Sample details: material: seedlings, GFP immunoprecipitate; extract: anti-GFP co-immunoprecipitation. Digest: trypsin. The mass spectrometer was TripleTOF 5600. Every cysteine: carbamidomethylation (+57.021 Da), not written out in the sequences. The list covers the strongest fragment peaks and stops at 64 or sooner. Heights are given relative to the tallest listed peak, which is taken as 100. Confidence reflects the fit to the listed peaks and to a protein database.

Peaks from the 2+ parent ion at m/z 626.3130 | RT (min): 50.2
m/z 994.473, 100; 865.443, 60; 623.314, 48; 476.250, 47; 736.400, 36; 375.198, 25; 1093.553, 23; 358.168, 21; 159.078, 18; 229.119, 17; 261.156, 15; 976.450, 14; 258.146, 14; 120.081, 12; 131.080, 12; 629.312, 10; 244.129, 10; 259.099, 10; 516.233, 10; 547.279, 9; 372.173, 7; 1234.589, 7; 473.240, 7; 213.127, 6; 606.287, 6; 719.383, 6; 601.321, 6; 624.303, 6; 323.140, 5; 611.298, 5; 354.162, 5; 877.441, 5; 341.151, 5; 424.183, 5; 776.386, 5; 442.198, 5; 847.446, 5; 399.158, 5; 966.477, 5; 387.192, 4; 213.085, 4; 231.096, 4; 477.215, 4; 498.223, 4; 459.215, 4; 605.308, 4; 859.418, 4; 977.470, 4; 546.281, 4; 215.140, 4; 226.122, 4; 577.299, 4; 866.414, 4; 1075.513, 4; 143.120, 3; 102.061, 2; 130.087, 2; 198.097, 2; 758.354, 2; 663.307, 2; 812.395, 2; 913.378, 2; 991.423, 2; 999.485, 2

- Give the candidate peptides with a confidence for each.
  - SAVEELFTNNK (0.99)

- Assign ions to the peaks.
  Imm-F = 120.081, y1-NH3 = 130.087, a2 = 131.080, b2 = 159.078, int(VE) = 229.119, y2-NH3 = 244.129, b3 = 258.146, y2 = 261.156, y3-NH3 = 358.168, y3 = 375.198, b4 = 387.192, y4-NH3 = 459.215, y4 = 476.250, b5-H2O = 498.223, b5 = 516.233, y9++ = 547.279, a6 = 601.321, y5-H2O = 605.308, y5-NH3 = 606.287, b6-H2O = 611.298, y5 = 623.314, b6 = 629.312, y6-NH3 = 719.383, y6 = 736.400, b7 = 776.386, y7-H2O = 847.446, b8-H2O = 859.418, y7 = 865.443, b8 = 877.441, y8-NH3 = 977.470, y8 = 994.473, y9 = 1093.553

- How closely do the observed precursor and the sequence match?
  Calculated m/z: 626.3144; error: -2.3 ppm.

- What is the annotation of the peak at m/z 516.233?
  That's b5 at m/z 516.233, in other words the first 5 residues (SAVEE), charge 1+.